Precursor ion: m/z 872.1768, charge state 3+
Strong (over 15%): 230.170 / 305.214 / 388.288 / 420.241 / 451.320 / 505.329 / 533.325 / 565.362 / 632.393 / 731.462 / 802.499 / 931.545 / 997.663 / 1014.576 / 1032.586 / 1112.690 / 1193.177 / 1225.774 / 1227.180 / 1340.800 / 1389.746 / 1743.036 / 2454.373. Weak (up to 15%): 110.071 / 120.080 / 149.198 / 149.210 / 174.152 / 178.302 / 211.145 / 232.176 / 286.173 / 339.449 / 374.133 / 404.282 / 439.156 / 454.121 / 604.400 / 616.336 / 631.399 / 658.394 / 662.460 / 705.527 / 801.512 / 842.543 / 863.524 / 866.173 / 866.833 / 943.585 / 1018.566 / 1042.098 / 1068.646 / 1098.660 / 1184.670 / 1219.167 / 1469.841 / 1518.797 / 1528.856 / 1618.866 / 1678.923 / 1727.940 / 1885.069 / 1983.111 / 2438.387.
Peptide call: [TMTpro]-DIVVAETLEDLDK[TMTpro]NK[TMTpro], 99%
Modified residues: a TMTpro tag on the N-terminus, a TMTpro tag on K13 and a TMTpro tag on K15
Elemental formula: C97[13C]21H199N21[15N]6O37
Monoisotopic mass: 2613.5047 Da
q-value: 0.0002
From protein: Reticulocalbin-3 (Rcn3, Q8BH97)
Position in protein: 202-216
Precursor neutral mass: 2613.509 Da
Annotation:
y1 451.320
y2 565.362
y3 997.663
y4 1112.690
y5 1225.774
y6 1340.800
y7 1469.841
y12 1983.111
b1 420.241
b2 533.325
b3 632.393
b4 731.462
b5 802.499
b6 931.545
b7 1032.586
b10 1389.746
b7-H2O 1014.576
a2 505.329
a3 604.400
precursor-H2O 3+ 866.173
tag ion 305.214

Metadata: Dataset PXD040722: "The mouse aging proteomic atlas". Taxon: Mus musculus. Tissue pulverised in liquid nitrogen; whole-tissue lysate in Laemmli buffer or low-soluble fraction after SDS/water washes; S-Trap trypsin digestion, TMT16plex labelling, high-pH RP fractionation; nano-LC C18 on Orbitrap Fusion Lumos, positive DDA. The sample: strain: C57BL/6J; genotype: wild type; mixed in run: ages 6, 15, 24 and 30 months. The sample was digested using trypsin. Measured on Orbitrap Fusion Lumos.